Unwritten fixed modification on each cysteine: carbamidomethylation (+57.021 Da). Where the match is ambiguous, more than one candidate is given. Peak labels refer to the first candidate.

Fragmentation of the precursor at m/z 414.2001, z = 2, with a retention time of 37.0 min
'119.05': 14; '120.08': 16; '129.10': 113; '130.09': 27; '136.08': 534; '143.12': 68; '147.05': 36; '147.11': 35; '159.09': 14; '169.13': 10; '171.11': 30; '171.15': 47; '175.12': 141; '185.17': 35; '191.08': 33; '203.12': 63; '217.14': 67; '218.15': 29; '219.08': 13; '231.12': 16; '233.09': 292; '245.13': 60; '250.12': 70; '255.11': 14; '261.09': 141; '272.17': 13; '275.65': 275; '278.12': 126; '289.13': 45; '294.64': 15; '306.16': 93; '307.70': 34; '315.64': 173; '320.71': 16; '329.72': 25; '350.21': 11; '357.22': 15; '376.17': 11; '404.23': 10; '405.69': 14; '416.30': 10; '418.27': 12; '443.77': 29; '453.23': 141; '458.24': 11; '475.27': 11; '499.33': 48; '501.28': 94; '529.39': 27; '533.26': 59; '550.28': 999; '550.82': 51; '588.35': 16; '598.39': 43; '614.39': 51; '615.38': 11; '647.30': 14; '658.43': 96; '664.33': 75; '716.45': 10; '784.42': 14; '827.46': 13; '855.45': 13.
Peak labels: 175.12 y1+ | 306.16 y2+ | 453.23 y3+ | 550.28 y4+ | 275.65 y4++ | 664.33 y5+ | 278.12 b2+ | 289.13 y2-NH3+ | 533.26 y4-NH3+ | 647.30 y5-NH3+ | 261.09 b2-NH3+ | 250.12 a2+ | 405.69 p-NH3++ | 217.14 internal-PF-CO | 245.13 internal-PF | 376.17 internal-PFM | 120.08 imm. F | 136.08 imm. Y
Possible sequences: {"YNPFMR": "99%"}
Monoisotopic mass: 826.3796 Da
Intensity explained: 62%
Protein's organism: Homo sapiens
Precursor neutral mass: 826.386 Da

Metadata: This sample is of Homo sapiens origin. Fragmentation used: HCD.